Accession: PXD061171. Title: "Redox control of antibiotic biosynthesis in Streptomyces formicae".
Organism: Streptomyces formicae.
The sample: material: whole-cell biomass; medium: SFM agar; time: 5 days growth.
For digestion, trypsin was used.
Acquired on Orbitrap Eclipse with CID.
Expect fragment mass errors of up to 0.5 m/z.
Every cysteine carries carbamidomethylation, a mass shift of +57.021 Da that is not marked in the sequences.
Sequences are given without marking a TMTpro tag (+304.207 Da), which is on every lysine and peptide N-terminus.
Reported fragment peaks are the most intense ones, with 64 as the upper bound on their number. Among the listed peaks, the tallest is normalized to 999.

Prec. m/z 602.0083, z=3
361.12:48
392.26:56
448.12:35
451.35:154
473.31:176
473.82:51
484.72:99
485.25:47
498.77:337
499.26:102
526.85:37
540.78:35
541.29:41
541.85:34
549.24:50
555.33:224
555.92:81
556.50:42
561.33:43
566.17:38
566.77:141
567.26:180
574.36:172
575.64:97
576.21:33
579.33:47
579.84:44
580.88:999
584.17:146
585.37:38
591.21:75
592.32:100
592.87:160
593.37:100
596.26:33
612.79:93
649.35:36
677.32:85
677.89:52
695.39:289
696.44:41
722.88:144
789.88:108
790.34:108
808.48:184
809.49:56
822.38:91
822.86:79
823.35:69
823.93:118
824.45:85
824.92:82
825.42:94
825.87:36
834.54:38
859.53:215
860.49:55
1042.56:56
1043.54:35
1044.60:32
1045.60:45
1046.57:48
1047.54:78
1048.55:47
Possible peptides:
1. SAEGPLHLDEK: very strong, 99%
Chemical formula: C67[13C]14H132N16[15N]4O25
Monoisotopic mass: 1803.0024 Da
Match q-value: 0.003
From protein: Chaperone protein DnaK (dnaK, A0ABY3WRG9)
Protein positions: 265-275
Taxon: Streptomyces formicae
Neutral mass: 1803.003 Da
Peptide ends: one end was not made by the enzyme
Order taken from the database: A2-E3, P5-L6
Fragment ions:
392.26  b1
451.35  y1
473.31  y5^2
498.77  b7^2
555.33  b8^2
574.36  b3-H2O
592.32  b3
612.79  b9^2
649.35  b4
677.32  b10^2 or y3-H2O
695.39  y3
696.44  y3 M+1
808.48  y4
809.49  y4 M+1
859.53  b6
860.49  b6 M+1